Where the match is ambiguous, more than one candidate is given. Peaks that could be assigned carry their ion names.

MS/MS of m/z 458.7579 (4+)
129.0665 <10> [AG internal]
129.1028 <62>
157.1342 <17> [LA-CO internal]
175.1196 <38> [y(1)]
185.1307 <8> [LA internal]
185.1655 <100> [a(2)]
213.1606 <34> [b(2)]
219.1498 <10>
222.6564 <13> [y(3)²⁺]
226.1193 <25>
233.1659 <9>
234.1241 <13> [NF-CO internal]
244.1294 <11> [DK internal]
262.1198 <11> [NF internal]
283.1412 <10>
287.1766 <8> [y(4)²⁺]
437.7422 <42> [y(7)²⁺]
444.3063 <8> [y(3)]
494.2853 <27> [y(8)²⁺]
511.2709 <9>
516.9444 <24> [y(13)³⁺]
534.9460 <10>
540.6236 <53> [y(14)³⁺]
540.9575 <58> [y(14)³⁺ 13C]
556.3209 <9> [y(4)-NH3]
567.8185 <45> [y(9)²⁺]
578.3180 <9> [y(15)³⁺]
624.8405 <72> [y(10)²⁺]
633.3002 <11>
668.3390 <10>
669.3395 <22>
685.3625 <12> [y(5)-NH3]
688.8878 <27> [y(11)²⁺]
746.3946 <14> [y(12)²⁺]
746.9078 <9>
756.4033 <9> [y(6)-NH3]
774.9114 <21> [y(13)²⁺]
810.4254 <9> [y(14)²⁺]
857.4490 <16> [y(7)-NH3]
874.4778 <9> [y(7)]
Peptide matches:
1) VLAGDKNFITAEELRR: near certain, 99%
Calculated mass: 1830.9952 Da | Mass error: +4.0 ppm | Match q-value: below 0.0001 | Protein: Alpha-actinin-4 (ACTN4, O43707) | Residues: 854-869 | Species: Homo sapiens

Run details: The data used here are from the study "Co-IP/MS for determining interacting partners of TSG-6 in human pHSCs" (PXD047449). The sample comes from Homo sapiens. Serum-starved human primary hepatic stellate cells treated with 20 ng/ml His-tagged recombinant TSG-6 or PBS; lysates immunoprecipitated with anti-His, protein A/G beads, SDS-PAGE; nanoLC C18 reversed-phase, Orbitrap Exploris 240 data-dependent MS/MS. Conditions of this sample: material: primary hepatic stellate cells; treatment: vehicle (PBS); time: 2 h; extract: anti-His tag co-immunoprecipitation. Digestion enzyme: trypsin. Fragmentation | HCD.